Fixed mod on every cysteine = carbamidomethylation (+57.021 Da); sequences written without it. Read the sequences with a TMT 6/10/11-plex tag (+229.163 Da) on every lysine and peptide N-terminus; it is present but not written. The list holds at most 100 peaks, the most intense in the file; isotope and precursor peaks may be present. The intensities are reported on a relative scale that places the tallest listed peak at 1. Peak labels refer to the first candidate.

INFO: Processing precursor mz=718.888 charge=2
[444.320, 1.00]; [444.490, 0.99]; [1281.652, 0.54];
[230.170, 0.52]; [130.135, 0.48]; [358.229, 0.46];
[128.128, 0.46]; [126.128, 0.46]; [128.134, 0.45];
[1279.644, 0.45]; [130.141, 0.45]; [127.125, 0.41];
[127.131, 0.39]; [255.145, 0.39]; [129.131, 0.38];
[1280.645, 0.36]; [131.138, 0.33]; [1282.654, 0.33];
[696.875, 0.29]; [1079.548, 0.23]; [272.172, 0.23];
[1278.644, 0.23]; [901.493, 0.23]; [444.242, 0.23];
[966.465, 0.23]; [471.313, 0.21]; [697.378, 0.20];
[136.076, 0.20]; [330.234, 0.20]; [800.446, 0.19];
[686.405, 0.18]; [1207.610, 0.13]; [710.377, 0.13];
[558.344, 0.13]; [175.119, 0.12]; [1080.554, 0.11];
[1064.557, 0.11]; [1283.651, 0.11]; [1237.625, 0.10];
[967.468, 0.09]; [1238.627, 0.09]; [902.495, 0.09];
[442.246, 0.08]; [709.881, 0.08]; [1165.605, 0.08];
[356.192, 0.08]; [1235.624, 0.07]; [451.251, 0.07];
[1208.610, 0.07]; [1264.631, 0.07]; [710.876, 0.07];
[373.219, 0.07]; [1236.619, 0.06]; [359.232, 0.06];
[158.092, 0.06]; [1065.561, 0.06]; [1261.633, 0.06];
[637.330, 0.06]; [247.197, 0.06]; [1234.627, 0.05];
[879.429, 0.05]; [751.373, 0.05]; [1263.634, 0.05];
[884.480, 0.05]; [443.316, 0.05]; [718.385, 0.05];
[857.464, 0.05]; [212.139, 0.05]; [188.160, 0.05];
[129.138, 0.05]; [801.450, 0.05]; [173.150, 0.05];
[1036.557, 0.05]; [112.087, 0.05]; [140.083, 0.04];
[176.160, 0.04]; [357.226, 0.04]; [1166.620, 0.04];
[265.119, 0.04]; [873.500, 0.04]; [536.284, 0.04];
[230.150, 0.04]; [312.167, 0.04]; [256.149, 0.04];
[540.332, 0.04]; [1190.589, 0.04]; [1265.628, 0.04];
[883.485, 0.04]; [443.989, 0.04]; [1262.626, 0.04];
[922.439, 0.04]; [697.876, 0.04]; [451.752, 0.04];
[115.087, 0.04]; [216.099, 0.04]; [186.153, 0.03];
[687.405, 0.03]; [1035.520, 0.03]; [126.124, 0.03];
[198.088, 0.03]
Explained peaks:
- immonium R-17, 112.087
- reporter ion, 126.124
- reporter ion, 126.128
- reporter ion, 127.125
- reporter ion, 127.131
- reporter ion, 128.128
- reporter ion, 128.134
- reporter ion, 129.131
- reporter ion, 129.138
- reporter ion, 130.135
- reporter ion, 130.141
- reporter ion, 131.138
- immonium Y, 136.076
- y1-17, 158.092
- y1, 175.119
- intact tag, 230.170
- y2-17, 255.145
- y2-17 iso1, 256.149
- y2, 272.172
- a1, 330.234
- y3-17, 356.192
- b1, 358.229
- b1 iso1, 359.232
- y3, 373.219
- a2, 443.316
- b2, 471.313
- y4, 536.284
- b3-18, 540.332
- b3, 558.344
- y5, 637.330
- b4, 686.405
- b4 iso1, 687.405
- parent-18^2, 709.881
- parent-17^2, 710.377
- parent-17^2 iso1, 710.876
- y6, 751.373
- b5, 800.446
- b5 iso1, 801.450
- a6, 873.500
- y7, 879.429
- b6-18, 883.485
- b6, 901.493
- b6 iso1, 902.495
- y8, 966.465
- y8 iso1, 967.468
- a7, 1036.557
- b7, 1064.557
- b7 iso1, 1065.561
- y9, 1079.548
- y9 iso1, 1080.554
- b8, 1165.605
Best match: QLSQNTYTPR
Estimated confidence: 99%
Formula: C59[13C]4H102N17[15N]O20 | Neutral mass: 1435.761 Da | Order taken from the database: none

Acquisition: Sampled organism(s): Rattus norvegicus. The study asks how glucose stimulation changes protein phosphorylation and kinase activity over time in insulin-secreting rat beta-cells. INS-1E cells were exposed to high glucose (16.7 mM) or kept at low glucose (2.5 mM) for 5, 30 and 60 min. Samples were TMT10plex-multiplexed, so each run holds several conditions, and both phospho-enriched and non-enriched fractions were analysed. The proteins were cleaved with trypsin. The mass spectrometer used for acquisition was LTQ Orbitrap Elite.